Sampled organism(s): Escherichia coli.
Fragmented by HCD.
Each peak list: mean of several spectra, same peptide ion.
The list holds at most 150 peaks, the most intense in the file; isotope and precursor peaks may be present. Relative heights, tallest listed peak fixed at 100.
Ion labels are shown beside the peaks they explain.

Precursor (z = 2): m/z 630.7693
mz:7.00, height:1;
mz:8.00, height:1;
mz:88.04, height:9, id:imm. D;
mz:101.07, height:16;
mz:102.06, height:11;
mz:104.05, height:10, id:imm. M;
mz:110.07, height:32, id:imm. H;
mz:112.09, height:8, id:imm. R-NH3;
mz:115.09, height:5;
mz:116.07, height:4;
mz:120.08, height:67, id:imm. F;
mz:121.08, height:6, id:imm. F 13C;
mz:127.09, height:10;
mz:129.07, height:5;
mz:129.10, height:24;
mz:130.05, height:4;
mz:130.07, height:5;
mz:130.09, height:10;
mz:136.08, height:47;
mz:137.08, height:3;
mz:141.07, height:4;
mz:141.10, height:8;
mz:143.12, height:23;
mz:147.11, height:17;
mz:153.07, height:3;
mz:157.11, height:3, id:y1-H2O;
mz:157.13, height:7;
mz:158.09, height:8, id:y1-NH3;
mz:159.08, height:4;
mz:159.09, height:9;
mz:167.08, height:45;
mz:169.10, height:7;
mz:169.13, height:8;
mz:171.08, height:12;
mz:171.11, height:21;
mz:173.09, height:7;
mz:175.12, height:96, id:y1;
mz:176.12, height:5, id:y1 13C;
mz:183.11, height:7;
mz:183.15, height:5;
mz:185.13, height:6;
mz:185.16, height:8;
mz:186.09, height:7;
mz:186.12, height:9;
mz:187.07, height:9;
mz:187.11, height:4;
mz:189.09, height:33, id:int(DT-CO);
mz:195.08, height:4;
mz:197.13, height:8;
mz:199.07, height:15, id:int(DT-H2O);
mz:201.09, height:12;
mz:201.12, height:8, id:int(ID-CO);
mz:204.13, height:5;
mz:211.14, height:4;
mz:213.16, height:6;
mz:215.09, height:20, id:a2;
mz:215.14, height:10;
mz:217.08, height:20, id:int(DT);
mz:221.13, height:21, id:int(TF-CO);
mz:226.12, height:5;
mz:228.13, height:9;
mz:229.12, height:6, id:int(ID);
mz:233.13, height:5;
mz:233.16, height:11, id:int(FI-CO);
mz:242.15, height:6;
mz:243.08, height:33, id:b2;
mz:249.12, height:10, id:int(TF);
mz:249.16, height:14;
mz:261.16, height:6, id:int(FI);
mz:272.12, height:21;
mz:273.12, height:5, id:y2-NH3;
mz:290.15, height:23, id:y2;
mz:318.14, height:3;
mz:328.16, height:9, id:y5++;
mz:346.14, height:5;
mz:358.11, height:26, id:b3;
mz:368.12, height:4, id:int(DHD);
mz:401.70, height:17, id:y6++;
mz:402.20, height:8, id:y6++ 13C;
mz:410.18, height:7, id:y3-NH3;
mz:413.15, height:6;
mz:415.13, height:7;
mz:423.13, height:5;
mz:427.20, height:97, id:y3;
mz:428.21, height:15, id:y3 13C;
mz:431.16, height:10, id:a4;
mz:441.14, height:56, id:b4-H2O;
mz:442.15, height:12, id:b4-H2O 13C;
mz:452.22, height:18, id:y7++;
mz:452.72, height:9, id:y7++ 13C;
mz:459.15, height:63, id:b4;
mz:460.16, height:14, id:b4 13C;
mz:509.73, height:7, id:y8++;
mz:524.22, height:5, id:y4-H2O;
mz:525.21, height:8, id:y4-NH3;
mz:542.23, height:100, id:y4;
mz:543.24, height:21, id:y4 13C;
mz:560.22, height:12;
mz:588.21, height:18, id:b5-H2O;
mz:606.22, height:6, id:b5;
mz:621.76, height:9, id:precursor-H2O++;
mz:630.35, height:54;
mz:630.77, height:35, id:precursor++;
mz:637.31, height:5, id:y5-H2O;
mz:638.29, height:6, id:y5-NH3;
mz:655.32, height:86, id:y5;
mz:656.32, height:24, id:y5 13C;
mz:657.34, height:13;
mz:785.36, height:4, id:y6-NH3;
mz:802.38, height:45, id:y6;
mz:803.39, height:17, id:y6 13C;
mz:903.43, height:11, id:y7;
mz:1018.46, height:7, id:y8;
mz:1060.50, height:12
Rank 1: Q(-17.03)MDTFIDHDR [0.99]
Modifications: cyclisation to pyroglutamate on Q1 | Molecular formula: C53H77N15O19S | Theoretical neutral mass: 1259.5241 Da | Bond coverage: 8 of 9 | From protein: Ribonucleoside-diphosphate reductase 1 subunit alpha (nrdA, P00452) | Protein's organism: Escherichia coli